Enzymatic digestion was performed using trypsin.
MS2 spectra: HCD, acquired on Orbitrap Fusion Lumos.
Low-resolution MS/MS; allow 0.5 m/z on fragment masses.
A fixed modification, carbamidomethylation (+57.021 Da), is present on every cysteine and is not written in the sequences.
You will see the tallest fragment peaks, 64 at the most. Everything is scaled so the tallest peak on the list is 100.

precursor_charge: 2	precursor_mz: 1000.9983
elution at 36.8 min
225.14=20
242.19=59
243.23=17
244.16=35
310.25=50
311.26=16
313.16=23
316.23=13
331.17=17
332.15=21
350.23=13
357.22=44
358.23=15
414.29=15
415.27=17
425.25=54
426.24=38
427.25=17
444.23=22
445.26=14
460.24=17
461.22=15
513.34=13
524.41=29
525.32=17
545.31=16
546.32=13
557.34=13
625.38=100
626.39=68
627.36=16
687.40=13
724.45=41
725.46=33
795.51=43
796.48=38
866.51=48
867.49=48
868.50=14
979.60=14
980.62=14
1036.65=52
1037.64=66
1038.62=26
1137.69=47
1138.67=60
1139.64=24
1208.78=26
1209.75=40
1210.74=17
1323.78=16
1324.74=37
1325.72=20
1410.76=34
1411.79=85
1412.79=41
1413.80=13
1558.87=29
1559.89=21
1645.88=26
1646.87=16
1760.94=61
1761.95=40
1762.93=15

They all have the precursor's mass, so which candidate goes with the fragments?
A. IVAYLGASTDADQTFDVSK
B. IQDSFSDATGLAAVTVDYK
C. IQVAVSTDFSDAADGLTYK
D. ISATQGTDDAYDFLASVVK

B, which is IQDSFSDATGLAAVTVDYK.

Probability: 99%
Peaks accounted for: [(225.14, "b2-NH3+"), (242.19, "b2+"), (310.25, "y2+"), (357.22, "b3+"), (358.23, "b3+ isotope"), (425.25, "y3+"), (444.23, "b4+"), (524.41, "y4+"), (625.38, "y5+"), (724.45, "y6+"), (795.51, "y7+"), (866.51, "y8+"), (979.60, "y9+"), (1036.65, "y10+"), (1137.69, "y11+"), (1208.78, "y12+"), (1323.78, "y13+"), (1410.76, "y14+"), (1558.87, "b16-H2O+"), (1559.89, "b16-H2O+ isotope")]